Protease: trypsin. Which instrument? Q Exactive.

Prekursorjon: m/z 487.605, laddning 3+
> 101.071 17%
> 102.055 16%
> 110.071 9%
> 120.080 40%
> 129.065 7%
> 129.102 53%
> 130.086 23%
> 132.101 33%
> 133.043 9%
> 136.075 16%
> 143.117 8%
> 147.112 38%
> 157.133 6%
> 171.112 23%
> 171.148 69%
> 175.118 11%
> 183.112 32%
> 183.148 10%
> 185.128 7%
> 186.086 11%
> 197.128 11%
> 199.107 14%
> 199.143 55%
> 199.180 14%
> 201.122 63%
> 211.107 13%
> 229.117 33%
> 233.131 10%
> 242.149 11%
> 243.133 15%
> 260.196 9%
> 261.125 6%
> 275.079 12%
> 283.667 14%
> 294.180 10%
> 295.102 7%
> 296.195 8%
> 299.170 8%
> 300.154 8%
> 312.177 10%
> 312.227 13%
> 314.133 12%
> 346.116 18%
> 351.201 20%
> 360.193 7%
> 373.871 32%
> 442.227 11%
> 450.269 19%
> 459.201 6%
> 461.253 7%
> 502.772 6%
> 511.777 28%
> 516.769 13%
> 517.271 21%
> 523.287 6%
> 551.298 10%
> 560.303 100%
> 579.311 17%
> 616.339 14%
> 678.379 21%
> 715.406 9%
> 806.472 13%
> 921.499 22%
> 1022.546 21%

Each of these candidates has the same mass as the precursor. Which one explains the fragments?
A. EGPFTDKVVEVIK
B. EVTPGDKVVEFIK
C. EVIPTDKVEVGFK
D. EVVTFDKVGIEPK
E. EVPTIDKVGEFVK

The answer is C.

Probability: 99%
Peak identities: {"147.112": "y1", "294.180": "y2", "351.201": "y3", "450.269": "y4", "579.311": "y5", "678.379": "y6", "806.472": "y7", "921.499": "y8", "461.253": "y8^2", "1022.546": "y9", "511.777": "y9^2", "560.303": "y10^2", "373.871": "y10^3", "229.117": "b2", "129.102": "y1-H2O", "130.086": "y1-NH3", "502.772": "y9-H2O^2", "551.298": "y10-H2O^2", "211.107": "b2-H2O", "102.055": "a1", "201.122": "a2", "171.112": "internal PT-CO", "199.107": "internal PT", "314.133": "internal PTD", "442.227": "internal PTDK", "120.080": "imm(F)"}